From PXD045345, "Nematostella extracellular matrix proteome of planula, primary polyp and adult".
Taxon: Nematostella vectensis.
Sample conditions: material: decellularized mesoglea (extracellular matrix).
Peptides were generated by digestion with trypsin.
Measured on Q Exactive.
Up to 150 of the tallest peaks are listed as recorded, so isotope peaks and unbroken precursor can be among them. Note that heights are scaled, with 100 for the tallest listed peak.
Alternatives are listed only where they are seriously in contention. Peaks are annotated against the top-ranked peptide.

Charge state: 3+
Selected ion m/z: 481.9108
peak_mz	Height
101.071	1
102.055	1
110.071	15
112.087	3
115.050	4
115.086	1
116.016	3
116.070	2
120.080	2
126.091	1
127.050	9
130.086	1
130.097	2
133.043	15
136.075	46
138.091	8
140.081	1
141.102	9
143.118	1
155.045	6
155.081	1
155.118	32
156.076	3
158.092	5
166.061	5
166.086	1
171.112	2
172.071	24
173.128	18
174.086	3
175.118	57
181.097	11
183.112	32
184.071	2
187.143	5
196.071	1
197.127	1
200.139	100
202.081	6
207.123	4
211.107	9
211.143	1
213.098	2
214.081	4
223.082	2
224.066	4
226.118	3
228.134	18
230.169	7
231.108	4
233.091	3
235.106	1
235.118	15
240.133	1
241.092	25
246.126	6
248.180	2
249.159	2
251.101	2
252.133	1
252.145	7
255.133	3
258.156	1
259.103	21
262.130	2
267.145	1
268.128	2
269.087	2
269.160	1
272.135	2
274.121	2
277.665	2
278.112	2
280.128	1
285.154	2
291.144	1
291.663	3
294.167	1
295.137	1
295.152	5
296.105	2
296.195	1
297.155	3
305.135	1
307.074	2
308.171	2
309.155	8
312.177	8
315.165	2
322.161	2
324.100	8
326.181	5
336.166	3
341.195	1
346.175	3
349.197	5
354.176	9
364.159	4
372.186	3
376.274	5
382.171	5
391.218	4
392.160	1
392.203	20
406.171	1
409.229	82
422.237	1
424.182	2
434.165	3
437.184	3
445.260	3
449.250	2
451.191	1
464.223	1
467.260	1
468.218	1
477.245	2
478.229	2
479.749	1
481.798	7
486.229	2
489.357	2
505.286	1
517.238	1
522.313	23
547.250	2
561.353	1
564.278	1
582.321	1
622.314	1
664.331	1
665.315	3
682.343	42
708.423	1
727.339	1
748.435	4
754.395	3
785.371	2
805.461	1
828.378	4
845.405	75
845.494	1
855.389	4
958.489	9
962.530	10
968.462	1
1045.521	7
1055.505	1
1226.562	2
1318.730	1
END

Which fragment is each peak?
200.139 [a2], 409.229 [y3], 845.405 [y6], 175.118 [y1], 136.075 [imm. Y], 682.343 [y5], 241.092 [int(GNS-H2O)], 172.071 [int(GN)], 522.313 [y4], 259.103 [int(GNS)], 392.203 [y3-NH3], 228.134 [b2], 110.071 [imm. H], 235.118 [int(PH)], 133.043 [imm. C(cam)], 958.489 [y7], 211.107 [b2-NH3], 324.100 [int(YC(+57.02))], 312.177 [y2], 1045.521 [y8], 202.081 [int(NS)], 246.126 [int(C(+57.02)L-CO)], 382.171 [b4-NH3], 295.152 [y2-NH3], 158.092 [y1-NH3], 207.123 [int(PH-CO)], 828.378 [y6-NH3], 391.218 [y3-H2O], 437.184 [int(IYC(+57.02))], 174.086 [int(NS-CO)], 112.087 [imm. R-NH3], 665.315 [y5-NH3], 297.155 [int(NSI-H2O)], 372.186 [int(LGNS)], 285.154 [b3], 486.229 [b5], 184.071 [int(NS-H2O)], 274.121 [int(C(+57.02)L)], 296.105 [int(YC(+57.02)-CO)], 315.165 [int(NSI)], 268.128 [b3-NH3], 478.229 [int(NSIY)], 171.112 [int(LG)], 505.286 [y4-NH3], 468.218 [b5-H2O], 143.118 [int(LG-CO)], 211.143 [int(LP)], 294.167 [y2-H2O], 479.749 [y7^2+], 267.145 [b3-H2O]

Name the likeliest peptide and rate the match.
NLGNSIYC(+57.02)LPHR (0.99)

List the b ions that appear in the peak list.
b2, b3 and b5.

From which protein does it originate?
Uncharacterized protein (NEMVEDRAFT_v1g243534, A7S8C3), residues 199 to 210.